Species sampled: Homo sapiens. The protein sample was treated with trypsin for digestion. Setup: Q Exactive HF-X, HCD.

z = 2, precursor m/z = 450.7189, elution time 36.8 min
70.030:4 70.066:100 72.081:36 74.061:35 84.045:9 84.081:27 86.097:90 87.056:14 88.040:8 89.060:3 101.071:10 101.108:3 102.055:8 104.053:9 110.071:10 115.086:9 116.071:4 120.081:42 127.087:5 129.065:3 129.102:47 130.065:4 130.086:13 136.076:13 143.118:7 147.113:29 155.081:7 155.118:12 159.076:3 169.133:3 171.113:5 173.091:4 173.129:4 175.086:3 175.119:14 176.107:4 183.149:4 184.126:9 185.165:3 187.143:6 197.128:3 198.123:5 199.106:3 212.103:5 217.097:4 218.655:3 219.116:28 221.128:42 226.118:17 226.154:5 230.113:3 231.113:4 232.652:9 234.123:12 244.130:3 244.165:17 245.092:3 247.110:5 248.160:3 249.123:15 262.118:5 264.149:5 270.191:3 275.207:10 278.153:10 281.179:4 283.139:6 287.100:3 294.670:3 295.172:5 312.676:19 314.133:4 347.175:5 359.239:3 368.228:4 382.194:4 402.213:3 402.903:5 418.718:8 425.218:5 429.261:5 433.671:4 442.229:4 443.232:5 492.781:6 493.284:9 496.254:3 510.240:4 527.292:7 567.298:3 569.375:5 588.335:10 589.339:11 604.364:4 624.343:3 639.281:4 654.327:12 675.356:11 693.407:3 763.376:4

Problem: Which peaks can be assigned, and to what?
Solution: y1 (147.113) | y2 (278.153) | y3 (425.218) | y4 (496.254) | y5 (567.298) | y6 (654.327) | b2 (247.110) | y1-H2O (129.102) | y1-NH3 (130.086) | a2 (219.116) | precursor-CH4SO^2 (418.718) | imm V (72.081) | imm K-NH3 (84.081) | imm K (101.108) | imm M (104.053) | imm F (120.081)

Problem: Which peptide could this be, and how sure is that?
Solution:
1. M[Oxidation]VSAAFMK	high

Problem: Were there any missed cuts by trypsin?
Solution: Missed sites: 0.